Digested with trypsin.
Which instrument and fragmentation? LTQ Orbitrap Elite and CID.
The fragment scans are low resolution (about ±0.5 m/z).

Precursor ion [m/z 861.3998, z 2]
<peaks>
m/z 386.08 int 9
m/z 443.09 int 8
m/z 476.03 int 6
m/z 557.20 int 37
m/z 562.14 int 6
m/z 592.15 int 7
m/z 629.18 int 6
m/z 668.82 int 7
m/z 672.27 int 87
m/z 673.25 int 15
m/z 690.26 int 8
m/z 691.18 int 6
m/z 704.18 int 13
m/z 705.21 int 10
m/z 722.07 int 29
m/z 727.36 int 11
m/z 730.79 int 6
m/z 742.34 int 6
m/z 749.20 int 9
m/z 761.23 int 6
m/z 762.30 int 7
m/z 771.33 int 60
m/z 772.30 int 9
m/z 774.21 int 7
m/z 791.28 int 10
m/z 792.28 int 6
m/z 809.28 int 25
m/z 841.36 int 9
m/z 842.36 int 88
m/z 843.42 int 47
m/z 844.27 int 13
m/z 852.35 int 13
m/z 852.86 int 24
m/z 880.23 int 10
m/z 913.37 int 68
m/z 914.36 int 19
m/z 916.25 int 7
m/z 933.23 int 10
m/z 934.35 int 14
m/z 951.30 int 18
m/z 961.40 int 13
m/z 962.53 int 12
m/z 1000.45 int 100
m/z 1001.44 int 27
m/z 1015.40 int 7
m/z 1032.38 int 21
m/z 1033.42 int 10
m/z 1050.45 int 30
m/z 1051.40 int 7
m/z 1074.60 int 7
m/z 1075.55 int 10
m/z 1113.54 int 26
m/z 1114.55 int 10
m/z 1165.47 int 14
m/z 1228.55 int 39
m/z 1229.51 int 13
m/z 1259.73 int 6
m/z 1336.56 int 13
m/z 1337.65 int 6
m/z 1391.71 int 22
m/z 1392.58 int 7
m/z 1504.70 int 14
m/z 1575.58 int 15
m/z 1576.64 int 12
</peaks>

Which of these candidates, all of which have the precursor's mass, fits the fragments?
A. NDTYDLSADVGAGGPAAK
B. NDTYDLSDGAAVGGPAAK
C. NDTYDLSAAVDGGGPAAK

C: NDTYDLSAAVDGGGPAAK.

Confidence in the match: 99%
Fragment assignments:
443.09 y_5
557.20 y_7
672.27 y_8
771.33 y_9
842.36 y_10
913.37 y_11
1000.45 y_12
1113.54 y_13
1228.55 y_14
1391.71 y_15
809.28 b_7
880.23 b_8
951.30 b_9
1050.45 b_10
1165.47 b_11
1336.56 b_14
1504.70 b_16
1575.58 b_17
476.03 b_4-H2O
592.15 b_5-NH3
704.18 b_6-H2O
791.28 b_7-H2O
934.35 b_9-NH3
1032.38 b_10-H2O
386.08 y_4 or y_9²⁺
673.25 y_8 13C
772.30 y_9 13C
843.42 y_10 13C
914.36 y_11 13C
1001.44 y_12 13C
1051.40 b_10 13C
1114.55 y_13 13C
1229.51 y_14 13C
1337.65 b_14 13C
1392.58 y_15 13C
1576.64 b_17 13C